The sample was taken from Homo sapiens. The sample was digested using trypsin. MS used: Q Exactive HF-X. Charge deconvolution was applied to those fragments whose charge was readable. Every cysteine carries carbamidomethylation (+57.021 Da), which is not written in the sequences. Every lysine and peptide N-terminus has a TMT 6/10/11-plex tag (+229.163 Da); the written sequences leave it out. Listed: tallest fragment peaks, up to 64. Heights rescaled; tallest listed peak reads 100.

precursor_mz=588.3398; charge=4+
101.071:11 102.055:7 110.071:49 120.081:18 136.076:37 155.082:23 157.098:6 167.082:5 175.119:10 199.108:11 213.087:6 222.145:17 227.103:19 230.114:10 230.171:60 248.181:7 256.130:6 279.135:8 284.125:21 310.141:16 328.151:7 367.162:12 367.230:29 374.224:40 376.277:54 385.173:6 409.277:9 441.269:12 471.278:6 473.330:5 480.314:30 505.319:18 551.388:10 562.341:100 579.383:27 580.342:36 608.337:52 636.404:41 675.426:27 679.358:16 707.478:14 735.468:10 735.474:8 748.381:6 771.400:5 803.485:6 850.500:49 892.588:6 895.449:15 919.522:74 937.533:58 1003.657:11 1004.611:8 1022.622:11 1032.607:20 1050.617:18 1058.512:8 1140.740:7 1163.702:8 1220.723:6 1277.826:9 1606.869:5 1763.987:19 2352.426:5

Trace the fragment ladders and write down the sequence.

The precursor ion at m/z 588.3398 carries charge 4+, so its neutral mass is 2349.330 Da.

y series (read from the C-terminus; start 19.018, water plus a proton):
y1 376.277: +357.259 = K(+229.16)
y2 505.319: +129.042 = E
y3 562.341: +57.022 = G
y4 675.426: +113.085 = L/I
y5 803.485: +128.059 = Q
What is left from the last y ion to MH+: 1546.85 = a gap, left open

b ions read from the N-terminal end; the starting point is a proton (1.007):
b1 367.230: +366.223 = H with the terminal +229.16
b2 480.314: +113.084 = L/I
b3 579.383: +99.069 = V
b4 636.404: +57.021 = G
b5 735.474: +99.070 = V
b6 850.500: +115.026 = D
b7 937.533: +87.033 = S
b8 1050.617: +113.084 = L/I
b9 1163.702: +113.085 = L/I
b10 1220.723: +57.021 = G

The complement of y 803.485 lies 327.14 from b 1220.723: a gap, left open

These singly charged ions give only part of the sequence: HLVGVDSLLG[327.14 Da]QLGEK. I and L are not distinguished.

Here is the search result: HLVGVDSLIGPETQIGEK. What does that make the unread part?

The gap of 327.14 is PET, calculated 327.143.
Peptide mass: 2349.331 Da (calculated).

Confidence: confident, 99%
Fragment matches:
y1: 376.277
y2: 505.319
y3: 562.341
y4: 675.426
y5: 803.485
b1: 367.230
b2: 480.314
b3: 579.383
b4: 636.404
b5: 735.474
b6: 850.500
b7: 937.533
b8: 1050.617
b9: 1163.702
b10: 1220.723
b7-H2O: 919.522
b8-H2O: 1032.607
a3: 551.388
a5: 707.478
a8: 1022.622
GP internal: 155.082
VG internal: 157.098
PE-CO internal: 199.108
PE internal: 227.103
TQ internal: 230.114
GPE internal: 284.125
PET-H2O internal: 310.141
PET internal: 328.151
GPET internal: 385.173
imm. Q: 101.071
imm. E: 102.055
imm. H: 110.071
tag ion: 230.171